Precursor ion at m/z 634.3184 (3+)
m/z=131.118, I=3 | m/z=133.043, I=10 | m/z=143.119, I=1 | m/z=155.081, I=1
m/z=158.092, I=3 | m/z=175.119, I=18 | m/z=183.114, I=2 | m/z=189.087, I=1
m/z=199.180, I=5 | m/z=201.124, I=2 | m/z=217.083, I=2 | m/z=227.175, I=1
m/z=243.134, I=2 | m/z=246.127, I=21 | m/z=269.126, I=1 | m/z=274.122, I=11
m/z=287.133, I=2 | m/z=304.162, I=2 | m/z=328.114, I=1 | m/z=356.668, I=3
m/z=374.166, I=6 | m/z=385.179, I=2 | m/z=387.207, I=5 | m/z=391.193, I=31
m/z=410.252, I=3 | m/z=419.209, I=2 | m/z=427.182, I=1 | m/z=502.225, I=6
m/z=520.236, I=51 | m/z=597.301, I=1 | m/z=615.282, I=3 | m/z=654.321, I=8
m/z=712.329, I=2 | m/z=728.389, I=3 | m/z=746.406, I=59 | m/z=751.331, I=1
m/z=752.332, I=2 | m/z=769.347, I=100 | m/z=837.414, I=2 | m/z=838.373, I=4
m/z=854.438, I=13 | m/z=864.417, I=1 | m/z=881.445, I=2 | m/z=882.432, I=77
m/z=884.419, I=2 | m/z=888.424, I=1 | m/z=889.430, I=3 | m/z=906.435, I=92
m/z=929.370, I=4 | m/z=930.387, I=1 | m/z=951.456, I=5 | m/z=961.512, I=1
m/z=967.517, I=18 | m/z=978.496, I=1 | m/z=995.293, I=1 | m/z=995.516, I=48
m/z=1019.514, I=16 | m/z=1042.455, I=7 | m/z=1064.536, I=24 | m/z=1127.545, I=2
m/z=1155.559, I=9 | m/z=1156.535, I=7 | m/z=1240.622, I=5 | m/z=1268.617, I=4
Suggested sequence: GPVREDDILC[+57.0215]LLESER
P(correct): 99%
Could also be: none
Modified residues: carbamidomethylation on C10 | Elemental formula: C79H133N23O29S | Explained intensity: 86% | Bonds covered: 11 of 15 | Neutral mass: 1899.933 Da
Peak labels: {"133.043": "imm C(cam)", "155.081": "b2", "158.092": "y1-NH3", "175.119": "y1", "189.087": "int. ES-CO", "199.180": "int. IL-CO", "217.083": "int. ES", "227.175": "int. IL", "243.134": "int. LE", "246.127": "int. LC[+57.0215]-CO", "274.122": "int. LC[+57.0215]", "287.133": "y2-NH3", "304.162": "y2", "374.166": "y3-NH3", "385.179": "b7²⁺", "387.207": "int. ILC[+57.0215]", "391.193": "y3", "410.252": "b4", "502.225": "y4-H2O", "520.236": "y4", "597.301": "int. PVRED", "654.321": "b6", "712.329": "int. PVREDD", "728.389": "y6-H2O", "746.406": "y6", "751.331": "b7-H2O", "769.347": "b7", "854.438": "a8", "864.417": "b8-H2O", "882.432": "b8", "888.424": "y7-H2O", "906.435": "y7", "967.517": "a9", "978.496": "b9-NH3", "995.516": "b9", "1019.514": "y8"}

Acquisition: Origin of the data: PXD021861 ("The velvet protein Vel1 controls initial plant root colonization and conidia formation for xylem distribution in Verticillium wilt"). Sample from Verticillium dahliae JR2. The sample: strain: JR2; material: mycelium; medium: potato dextrose medium; time: 72 h growth; extract: GFP-Trap affinity pull-down. The sample was digested using trypsin. Tandem mass spectra were obtained on Q Exactive HF. Multiply charged fragments may be listed at their singly charged m/z, since the data were charge-deconvoluted.